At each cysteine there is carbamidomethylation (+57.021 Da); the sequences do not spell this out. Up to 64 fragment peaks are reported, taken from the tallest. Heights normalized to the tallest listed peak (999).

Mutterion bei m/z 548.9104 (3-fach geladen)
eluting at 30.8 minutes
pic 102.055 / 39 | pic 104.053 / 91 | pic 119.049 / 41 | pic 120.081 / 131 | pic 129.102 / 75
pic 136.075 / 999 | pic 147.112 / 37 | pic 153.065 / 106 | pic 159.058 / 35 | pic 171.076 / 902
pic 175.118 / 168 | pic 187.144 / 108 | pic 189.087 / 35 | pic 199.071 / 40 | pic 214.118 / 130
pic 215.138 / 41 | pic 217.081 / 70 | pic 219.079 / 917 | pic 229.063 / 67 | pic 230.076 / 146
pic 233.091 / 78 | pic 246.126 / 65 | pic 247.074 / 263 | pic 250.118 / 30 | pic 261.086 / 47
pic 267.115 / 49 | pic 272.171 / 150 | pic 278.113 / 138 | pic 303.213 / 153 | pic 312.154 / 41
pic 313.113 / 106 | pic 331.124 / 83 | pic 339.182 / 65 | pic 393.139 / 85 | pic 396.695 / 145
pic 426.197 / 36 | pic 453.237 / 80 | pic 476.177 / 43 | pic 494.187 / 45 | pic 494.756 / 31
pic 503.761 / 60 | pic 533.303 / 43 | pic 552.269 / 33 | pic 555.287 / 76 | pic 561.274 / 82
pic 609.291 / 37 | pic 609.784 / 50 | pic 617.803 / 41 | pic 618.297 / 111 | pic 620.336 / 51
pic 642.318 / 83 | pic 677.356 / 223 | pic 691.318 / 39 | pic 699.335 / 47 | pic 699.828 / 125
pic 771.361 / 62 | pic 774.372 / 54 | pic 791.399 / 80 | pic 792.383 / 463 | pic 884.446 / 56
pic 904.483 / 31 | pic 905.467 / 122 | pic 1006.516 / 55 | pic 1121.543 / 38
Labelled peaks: 136.075: immonium Y | 219.079: a2 | 171.076: ST-H2O internal | 792.383: y7 | 247.074: b2 | 677.356: y6 | 175.118: y1 | 303.213: y2 | 230.076: ND internal | 396.695: y7++ | 278.113: YN internal | 699.828: y12++ | 905.467: y8 | 618.297: y11++ | 187.144: TL-CO internal | 313.113: NDT-H2O internal | 104.053: immonium M | 393.139: YND internal | 331.124: NDT internal | 561.274: y10++ | 453.237: y8++ | 217.081: DT internal | 229.063: b2-H2O | 339.182: y6++ | 503.761: y9++ | 1006.516: y9 | 774.372: y7-H2O | 620.336: y5 | 609.784: y11-NH3++ | 494.187: YNDT internal | 533.303: y4 | 215.138: TL internal | 199.071: DT-H2O internal | 102.055: immonium E | 691.318: y12-NH3++ | 1121.543: y10 | 609.291: y11-H2O++ | 189.087: ST internal | 552.269: y10-H2O++ | 494.756: y9-H2O++ | 250.118: YN-CO internal
Peptide: DMYNDTLN[+0.9840]GSTEKR
Conf.: very strong, 99%
Other contenders: -
Modified residues: deamidation on N8
Molecular formula: C66H105N19O28S
Calculated mass: 1643.7097 Da
Share of listed intensity explained: 81%
Backbone bonds with an ion: 11 of 13
Protein's organism: Homo sapiens
Measured neutral mass: 1643.709 Da

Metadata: Species of origin: Homo sapiens. Experimental condition: method: strong cation exchange fractionation; extract: strong cation exchange peptide fraction; fraction: SCX fraction 3. The proteins had been digested by trypsin. Fragmentation by HCD.